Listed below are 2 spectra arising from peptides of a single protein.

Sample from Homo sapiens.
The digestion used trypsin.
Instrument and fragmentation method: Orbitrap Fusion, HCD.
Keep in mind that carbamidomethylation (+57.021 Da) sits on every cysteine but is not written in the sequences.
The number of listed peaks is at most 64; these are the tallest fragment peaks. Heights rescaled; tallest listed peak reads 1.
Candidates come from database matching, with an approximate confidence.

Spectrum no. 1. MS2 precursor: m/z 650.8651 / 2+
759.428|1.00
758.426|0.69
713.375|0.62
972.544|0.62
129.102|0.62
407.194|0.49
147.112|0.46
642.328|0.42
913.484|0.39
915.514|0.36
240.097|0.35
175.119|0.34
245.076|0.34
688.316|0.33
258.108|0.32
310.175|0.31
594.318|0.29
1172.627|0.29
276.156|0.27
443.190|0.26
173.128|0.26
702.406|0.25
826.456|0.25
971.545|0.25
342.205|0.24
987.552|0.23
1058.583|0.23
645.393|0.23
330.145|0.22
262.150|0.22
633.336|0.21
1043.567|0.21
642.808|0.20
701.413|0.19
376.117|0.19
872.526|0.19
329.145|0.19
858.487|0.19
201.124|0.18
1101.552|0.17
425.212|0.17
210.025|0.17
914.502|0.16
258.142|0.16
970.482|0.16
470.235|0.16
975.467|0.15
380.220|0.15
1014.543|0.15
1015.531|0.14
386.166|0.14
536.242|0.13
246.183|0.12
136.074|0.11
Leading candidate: KNADLNAQTVVK (99%)
Fragment matches:
129.102	y1-18
147.112	y1
246.183	y2
380.220	y7^2+
470.235	b9-17^2+
645.393	y6
759.428	y7
872.526	y8
987.552	y9
1058.583	y10
1172.627	y11

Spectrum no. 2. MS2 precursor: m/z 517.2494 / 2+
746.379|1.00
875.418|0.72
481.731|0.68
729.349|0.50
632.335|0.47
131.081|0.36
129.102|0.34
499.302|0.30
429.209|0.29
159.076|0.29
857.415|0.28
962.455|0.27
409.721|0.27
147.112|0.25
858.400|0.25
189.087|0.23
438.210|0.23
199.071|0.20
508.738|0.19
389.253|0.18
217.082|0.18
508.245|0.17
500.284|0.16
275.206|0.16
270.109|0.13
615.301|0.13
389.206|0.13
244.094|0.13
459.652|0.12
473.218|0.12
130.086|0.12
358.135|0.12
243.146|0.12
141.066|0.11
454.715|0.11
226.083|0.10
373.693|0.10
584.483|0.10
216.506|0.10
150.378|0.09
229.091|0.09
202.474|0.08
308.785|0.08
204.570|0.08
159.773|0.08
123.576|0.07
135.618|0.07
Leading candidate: ASENNENKK (99%)
Fragment matches:
129.102	y1-18
130.086	y1-17
131.081	a2
141.066	b2-18
147.112	y1
159.076	b2
189.087	internal-SE-28
199.071	internal-SE-18
217.082	internal-SE
226.083	internal-EN-18
229.091	internal-NN
243.146	internal-NK
244.094	internal-EN
270.109	b3-18
275.206	y2
358.135	internal-ENN
373.693	y6^2+
389.253	y3
429.209	y7-18^2+
438.210	y7^2+
473.218	y8-17^2+
481.731	y8^2+
500.284	y4-18
508.245	parent-18^2+
508.738	parent-17^2+
615.301	y5-17
632.335	y5
729.349	y6-17
746.379	y6
857.415	y7-18
858.400	y7-17
875.418	y7
962.455	y8

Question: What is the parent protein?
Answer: Protein PRRC2C (PRRC2C, Q9Y520).